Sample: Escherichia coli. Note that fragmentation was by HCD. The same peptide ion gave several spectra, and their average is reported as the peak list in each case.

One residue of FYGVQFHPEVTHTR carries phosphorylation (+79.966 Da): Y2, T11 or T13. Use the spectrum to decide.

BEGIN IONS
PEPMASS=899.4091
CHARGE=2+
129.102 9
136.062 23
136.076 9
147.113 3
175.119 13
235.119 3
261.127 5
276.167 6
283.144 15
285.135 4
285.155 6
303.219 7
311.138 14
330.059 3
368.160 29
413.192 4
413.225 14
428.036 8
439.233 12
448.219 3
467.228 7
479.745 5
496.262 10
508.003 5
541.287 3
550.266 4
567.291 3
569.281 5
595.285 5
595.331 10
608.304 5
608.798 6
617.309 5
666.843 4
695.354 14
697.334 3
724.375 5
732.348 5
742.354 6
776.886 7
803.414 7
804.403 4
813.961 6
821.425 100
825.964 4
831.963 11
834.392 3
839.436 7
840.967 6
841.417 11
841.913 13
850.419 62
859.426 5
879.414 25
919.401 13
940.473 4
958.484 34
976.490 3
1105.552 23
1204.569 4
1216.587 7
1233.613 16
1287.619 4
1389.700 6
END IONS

A fit to y2 at 276.167 and y3 at 413.225 is obtained with T11 and not with T13. It is T11, and not Y2, that fits b2 at 311.138, b3 at 368.160 and b7 at 879.414. Modified at T11: FYGVQFHPEVT[Phospho]HTR.

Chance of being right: 0.99
Interpreted peaks: Imm-Y = 136.076, y1 = 175.119, int(HP) = 235.119, y2 = 276.167, a2 = 283.144, int(FH) = 285.135, int(GVQ) = 285.155, b2 = 311.138, b3 = 368.160, int(QFH) = 413.192, y3 = 413.225, a4 = 439.233, int(YGVQ) = 448.219, b4 = 467.228, y4-H3PO4 = 496.262, a5 = 567.291, b5 = 595.285, y5-H3PO4 = 595.331, y10-H3PO4(2+) = 617.309, y11-H3PO4(2+) = 666.843, y12-H3PO4(2+) = 695.354, y6-H3PO4 = 724.375, b6 = 742.354, y13-H3PO4(2+) = 776.886, y7-H3PO4 = 821.425, parent-H3PO4(2+) = 850.419, b7 = 879.414, y7 = 919.401, b10 = 1204.569, y10-H3PO4 = 1233.613, b11-H3PO4 = 1287.619, y12-H3PO4 = 1389.700